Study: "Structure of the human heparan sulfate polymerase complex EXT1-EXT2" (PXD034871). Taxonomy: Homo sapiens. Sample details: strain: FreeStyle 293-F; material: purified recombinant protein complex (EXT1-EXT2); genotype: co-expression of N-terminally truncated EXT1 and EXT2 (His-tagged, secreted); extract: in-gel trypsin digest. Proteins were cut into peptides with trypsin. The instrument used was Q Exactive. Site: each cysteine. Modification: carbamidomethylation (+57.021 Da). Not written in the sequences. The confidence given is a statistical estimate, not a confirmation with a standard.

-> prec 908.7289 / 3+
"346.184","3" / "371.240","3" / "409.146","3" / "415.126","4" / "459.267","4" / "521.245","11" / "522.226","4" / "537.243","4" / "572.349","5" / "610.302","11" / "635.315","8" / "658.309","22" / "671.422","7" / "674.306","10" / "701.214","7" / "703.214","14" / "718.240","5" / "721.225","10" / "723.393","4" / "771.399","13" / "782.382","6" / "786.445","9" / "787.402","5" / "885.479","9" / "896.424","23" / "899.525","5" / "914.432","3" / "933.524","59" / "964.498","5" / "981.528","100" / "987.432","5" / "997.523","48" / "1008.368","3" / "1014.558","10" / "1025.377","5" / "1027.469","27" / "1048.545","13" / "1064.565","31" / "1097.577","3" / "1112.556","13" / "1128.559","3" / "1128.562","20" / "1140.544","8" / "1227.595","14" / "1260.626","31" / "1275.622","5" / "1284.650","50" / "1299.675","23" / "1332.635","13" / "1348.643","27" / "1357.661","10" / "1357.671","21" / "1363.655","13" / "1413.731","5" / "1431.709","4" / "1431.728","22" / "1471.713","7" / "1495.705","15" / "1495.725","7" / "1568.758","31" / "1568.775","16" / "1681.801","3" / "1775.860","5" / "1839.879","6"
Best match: QSCM(ox)NTFASWFGYM(ox)PLIHSQMR (good, 85%)
Elemental formula: C119H174N32O34S4; Calculated monoisotopic mass: 2723.1753 Da; Matched intensity: 38%; Cleavages seen: 9 of 21; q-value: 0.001; Protein: Exostosin-1 (EXT1, Q16394); Taxon: Homo sapiens; Residues whose order the peaks leave open: Q1-F7, A8-S9, G12-Y13, P15-L16, S19-R22
What each peak is:
- 521.245: y4+
- 658.309: y5+
- 771.399: y6+
- 981.528: y8+
- 1128.562: y9+
- 1348.643: y11+
- 1495.725: y12+
- 1681.801: y13+
- 1839.879: y15+
- 964.498: y8-NH3+
- 1064.565: y9-CH4SO+
- 1284.650: y11-CH4SO+
- 1431.728: y12-CH4SO+
- 1775.860: y15-CH4SO+
- 721.225: b6-NH3+
- 1025.377: b9-H2O+